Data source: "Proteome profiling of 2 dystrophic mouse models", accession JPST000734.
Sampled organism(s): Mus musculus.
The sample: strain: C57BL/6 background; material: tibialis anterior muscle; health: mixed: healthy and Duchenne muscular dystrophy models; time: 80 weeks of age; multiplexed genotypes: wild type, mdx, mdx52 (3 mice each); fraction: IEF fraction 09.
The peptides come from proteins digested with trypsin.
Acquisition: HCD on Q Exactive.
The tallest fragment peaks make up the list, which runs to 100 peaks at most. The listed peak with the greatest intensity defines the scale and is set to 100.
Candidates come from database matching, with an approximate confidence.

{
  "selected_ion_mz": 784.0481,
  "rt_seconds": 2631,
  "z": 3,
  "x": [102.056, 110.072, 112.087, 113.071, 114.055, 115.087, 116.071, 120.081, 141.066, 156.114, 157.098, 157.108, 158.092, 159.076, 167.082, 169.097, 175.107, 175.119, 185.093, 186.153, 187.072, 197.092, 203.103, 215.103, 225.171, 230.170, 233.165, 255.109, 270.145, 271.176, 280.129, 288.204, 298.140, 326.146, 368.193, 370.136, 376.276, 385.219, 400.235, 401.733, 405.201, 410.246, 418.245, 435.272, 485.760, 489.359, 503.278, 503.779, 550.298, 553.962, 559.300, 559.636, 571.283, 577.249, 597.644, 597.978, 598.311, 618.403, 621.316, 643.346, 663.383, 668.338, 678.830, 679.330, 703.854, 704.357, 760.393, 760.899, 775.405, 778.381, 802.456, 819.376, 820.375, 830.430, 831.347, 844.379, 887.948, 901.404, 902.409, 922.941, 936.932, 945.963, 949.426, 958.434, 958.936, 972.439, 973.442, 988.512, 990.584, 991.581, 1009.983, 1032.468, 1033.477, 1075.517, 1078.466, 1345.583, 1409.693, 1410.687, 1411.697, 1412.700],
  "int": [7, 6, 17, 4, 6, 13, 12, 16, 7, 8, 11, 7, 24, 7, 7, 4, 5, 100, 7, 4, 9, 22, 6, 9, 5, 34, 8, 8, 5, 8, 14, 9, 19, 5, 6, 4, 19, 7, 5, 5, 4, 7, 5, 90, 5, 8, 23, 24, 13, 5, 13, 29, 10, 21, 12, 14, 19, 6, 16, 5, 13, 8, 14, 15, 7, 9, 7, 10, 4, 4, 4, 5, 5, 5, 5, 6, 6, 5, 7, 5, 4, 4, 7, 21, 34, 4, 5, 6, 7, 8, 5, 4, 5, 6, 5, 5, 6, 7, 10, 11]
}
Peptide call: [Acetyl]-ATTEDDRLAGSGEGERLDFLR
Conf.: 99%
Mods: acetylation on the N-terminus
Mass error: +1.2 ppm
Explained intensity: 52%
Bonds covered: 12 of 20
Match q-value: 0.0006
Taxon: Mus musculus
Precursor neutral mass: 2349.122 Da
Ion assignments:
102.056  imm(E)
112.087  imm(R-NH3)
114.055  b1+
120.081  imm(F)
157.108  y1-H2O+
158.092  y1-NH3+
159.076  internal GE-CO
175.107  internal TT-CO
175.119  y1+
185.093  internal TT-H2O
187.072  internal GE
197.092  b2-H2O+
203.103  internal TT
215.103  b2+
271.176  y2-NH3+
288.204  y2+
298.140  b3-H2O+
385.219  internal DRL
401.733  y6-NH3++
410.246  y6++
418.245  y3-NH3+
435.272  y3+
503.278  y8++
503.779  y8++ iso1
550.298  y4+
663.383  y5+
668.338  y12++
703.854  y13++
704.357  y13++ iso1
760.393  y14++
760.899  y14++ iso1
802.456  y6-NH3+
831.347  b7+
844.379  b16++
949.426  b18-H2O++
958.434  b18++
958.936  b18++ iso1
1345.583  b13+